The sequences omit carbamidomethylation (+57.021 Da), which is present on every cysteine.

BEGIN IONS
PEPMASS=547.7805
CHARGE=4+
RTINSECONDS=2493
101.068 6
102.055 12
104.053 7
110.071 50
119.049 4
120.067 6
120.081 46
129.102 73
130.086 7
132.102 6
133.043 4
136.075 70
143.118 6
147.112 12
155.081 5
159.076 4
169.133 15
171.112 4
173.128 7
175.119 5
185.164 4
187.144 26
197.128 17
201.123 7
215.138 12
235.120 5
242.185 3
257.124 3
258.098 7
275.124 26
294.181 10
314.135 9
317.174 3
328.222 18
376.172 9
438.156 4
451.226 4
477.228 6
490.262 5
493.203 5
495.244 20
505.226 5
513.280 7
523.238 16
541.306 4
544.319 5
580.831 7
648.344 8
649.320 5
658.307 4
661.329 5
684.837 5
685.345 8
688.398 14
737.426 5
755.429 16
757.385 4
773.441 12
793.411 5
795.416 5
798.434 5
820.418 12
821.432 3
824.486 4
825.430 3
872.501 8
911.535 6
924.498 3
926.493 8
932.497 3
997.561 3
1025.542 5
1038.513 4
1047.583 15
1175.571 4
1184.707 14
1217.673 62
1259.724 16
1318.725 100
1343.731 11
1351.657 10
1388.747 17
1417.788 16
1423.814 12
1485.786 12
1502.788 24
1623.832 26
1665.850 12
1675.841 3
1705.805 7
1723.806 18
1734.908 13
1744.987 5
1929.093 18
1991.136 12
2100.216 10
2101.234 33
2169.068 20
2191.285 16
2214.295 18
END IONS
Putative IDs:
- HHTFYNELRVAPEEHPVL (confidence 99%)
Mods: none; Elemental formula: C100H146N28O28; Matched intensity: 32%; Observed mass: 2187.093 Da
Peak identities: 132.10 y1, 328.22 y3, 820.42 y7, 1388.75 y12, 1502.79 y13, 1665.85 y14, 275.12 b2, 376.17 b3, 523.24 b4, 649.32 b10++, 684.84 b11++, 1723.81 b14, 505.23 b4-H2O, 1351.66 b11-NH3, 1705.81 b14-H2O, 495.24 a4, 493.20 int. PEEH, 513.28 int. NELR, 102.06 imm. E, 110.07 imm. H, 120.08 imm. F, 136.08 imm. Y, 685.35 b11++ iso1

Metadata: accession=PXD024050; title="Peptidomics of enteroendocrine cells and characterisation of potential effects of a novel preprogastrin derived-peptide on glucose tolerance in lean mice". Sample: Mus musculus. Protease: none. Source instrument: Q Exactive.